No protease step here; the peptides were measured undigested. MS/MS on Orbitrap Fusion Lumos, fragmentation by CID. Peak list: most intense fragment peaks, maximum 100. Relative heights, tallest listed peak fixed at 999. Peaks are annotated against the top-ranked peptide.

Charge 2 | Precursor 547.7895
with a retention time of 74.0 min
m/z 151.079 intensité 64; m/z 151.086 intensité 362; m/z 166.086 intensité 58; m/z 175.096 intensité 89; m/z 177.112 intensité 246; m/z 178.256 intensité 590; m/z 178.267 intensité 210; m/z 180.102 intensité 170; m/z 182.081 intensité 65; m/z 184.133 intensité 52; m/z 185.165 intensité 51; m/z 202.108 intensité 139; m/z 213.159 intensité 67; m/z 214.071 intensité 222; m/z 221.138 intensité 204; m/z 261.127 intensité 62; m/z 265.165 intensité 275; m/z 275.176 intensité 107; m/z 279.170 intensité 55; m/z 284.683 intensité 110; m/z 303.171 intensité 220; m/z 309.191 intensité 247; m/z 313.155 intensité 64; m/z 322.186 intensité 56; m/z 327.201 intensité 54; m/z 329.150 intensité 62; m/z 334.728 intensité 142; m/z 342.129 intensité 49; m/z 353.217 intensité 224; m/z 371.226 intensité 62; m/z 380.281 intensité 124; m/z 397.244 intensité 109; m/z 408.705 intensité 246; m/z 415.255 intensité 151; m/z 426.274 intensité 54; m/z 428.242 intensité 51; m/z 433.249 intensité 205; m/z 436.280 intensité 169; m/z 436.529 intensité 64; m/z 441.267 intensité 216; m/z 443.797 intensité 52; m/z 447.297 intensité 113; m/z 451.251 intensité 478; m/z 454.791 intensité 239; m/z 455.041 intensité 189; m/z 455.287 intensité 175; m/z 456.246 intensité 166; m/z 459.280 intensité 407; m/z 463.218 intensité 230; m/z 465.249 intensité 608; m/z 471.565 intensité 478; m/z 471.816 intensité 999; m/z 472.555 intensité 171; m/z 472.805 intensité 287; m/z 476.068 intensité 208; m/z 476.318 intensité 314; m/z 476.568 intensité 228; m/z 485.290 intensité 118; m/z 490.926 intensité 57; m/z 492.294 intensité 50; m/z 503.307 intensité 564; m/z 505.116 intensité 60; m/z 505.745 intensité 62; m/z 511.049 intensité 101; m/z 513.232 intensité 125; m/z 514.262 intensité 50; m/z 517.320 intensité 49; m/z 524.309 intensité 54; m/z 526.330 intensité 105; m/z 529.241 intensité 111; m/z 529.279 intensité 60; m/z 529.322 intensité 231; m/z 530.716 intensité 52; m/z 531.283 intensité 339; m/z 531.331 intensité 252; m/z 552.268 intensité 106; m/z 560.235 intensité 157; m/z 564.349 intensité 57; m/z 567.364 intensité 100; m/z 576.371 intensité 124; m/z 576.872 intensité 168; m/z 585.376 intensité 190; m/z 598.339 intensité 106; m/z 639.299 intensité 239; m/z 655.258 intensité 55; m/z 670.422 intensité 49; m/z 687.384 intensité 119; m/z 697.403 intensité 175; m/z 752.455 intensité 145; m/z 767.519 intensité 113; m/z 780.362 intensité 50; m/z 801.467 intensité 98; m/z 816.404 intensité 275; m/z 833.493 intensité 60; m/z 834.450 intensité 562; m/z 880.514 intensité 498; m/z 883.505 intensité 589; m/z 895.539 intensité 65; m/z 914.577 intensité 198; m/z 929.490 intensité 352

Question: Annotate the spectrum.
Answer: 166.086 is y1 | 261.127 is b2 | 279.170 is y2 | 408.705 is b7²⁺ | 456.246 is b8-H2O²⁺ | 465.249 is b8²⁺ | 687.384 is y6 | 816.404 is b7 | 834.450 is y7 | 929.490 is b8

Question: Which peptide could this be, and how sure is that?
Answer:
  LM[+15.9949]FTGHLLF, probability 99%

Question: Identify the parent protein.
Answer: Dermatan-sulfate epimerase-like protein (DSEL, Q8IZU8), residues 3 to 11.